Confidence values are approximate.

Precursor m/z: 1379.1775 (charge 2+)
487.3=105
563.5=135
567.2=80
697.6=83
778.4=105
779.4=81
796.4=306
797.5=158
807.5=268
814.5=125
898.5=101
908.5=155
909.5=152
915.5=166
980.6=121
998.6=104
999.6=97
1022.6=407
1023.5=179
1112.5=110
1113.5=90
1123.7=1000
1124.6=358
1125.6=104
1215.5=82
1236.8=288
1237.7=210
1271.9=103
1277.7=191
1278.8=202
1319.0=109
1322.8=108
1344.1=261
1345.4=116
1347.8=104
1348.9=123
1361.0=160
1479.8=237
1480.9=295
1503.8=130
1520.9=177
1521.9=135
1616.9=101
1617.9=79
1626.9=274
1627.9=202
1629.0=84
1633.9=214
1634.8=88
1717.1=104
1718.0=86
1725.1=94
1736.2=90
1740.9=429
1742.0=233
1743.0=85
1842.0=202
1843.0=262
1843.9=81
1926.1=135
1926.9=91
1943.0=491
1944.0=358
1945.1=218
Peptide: DVLAQTSVTTNFNEITNTDETITTK picked at isotope +1 (0.85); else DVLAQTSVTTNFN[Deamidated]EITNTDETITTK (0.10)
Cleavages seen: 12 of 24
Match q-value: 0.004
Protein: SWI/SNF global transcription activator complex subunit SWP82 (SWP82, P43554)
Position in protein: 522-546
Precursor neutral mass: 2756.340 Da (M+1 peak)
Fragment assignments for the first candidate:
487.3=105 (?)
563.5=135 (y5)
567.2=80 (?)
697.6=83 (b7-18)
778.4=105 (?)
779.4=81 (?)
796.4=306 (b8-18)
797.5=158 (?)
807.5=268 (y7)
814.5=125 (b8)
898.5=101 (b9-17)
908.5=155 (y8)
909.5=152 (?)
915.5=166 (b9)
980.6=121 (?)
998.6=104 (b10-18)
999.6=97 (?)
1022.6=407 (y9)
1023.5=179 (y9+i)
1112.5=110 (?)
1113.5=90 (?)
1123.7=1000 (y10)
1124.6=358 (y10+i)
1125.6=104 (?)
1215.5=82 (?)
1236.8=288 (y11)
1237.7=210 (y11+i)
1271.9=103 (y23^2)
1277.7=191 (b12)
1278.8=202 (?)
1319.0=109 (?)
1322.8=108 (?)
1344.1=261 (?)
1345.4=116 (?)
1347.8=104 (y12-18)
1348.9=123 (?)
1361.0=160 (?)
1479.8=237 (y13)
1480.9=295 (?)
1503.8=130 (b14-17)
1520.9=177 (b14)
1521.9=135 (b14+i)
1616.9=101 (b15-17)
1617.9=79 (b15-17+i)
1626.9=274 (y14)
1627.9=202 (y14+i)
1629.0=84 (?)
1633.9=214 (b15)
1634.8=88 (b15+i)
1717.1=104 (?)
1718.0=86 (?)
1725.1=94 (?)
1736.2=90 (?)
1740.9=429 (y15)
1742.0=233 (y15+i)
1743.0=85 (?)
1842.0=202 (y16)
1843.0=262 (y16+i)
1843.9=81 (?)
1926.1=135 (?)
1926.9=91 (?)
1943.0=491 (y17)
1944.0=358 (y17+i)
1945.1=218 (?)

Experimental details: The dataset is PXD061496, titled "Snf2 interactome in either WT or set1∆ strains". Species sampled: Saccharomyces cerevisiae. Recorded for this sample: material: Snf2-GFP affinity purification; extract: GFP nanobody pull-down, in-gel trypsin digest. Digestion of the proteins employed trypsin. Mass spectrometer used: Orbitrap Fusion. Fragment masses are of low resolution, good to about 0.5 m/z.